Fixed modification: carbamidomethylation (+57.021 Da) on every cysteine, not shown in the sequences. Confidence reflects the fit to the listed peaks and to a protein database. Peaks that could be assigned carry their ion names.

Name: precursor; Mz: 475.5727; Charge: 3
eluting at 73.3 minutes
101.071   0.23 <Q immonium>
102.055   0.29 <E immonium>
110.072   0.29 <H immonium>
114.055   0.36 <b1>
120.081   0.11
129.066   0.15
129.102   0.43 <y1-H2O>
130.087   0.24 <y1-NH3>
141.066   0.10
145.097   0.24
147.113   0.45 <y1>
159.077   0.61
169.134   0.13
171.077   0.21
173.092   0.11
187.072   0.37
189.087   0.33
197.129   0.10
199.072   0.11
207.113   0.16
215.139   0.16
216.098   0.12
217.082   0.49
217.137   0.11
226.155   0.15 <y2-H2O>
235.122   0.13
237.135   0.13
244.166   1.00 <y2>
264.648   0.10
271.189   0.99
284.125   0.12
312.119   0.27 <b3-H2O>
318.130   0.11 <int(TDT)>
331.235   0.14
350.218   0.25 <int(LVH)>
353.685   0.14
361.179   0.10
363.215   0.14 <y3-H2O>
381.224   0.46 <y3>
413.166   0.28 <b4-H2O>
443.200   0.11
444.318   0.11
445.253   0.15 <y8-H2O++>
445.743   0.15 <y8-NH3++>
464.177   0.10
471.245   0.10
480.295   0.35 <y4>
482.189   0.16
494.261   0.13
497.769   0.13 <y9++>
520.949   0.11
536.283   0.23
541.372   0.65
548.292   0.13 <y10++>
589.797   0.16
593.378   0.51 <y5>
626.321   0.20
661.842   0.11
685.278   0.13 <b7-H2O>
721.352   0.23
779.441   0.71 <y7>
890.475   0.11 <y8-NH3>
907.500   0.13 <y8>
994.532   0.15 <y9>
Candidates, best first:
1. [+42.0106]-ATDTSQGELVHPK, probability 99%
Theoretical neutral mass: 1423.6943 Da
Share of listed intensity explained: 49%
Protein's organism: Homo sapiens
Order taken from the database: T2-D3, G7-E8

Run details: Source species: Homo sapiens. Conditions of this sample: material: colorectal tissue, microdissected cells (FFPE); clinical group: adenoma. The proteins were cleaved with trypsin. Ion dissociation was performed by HCD.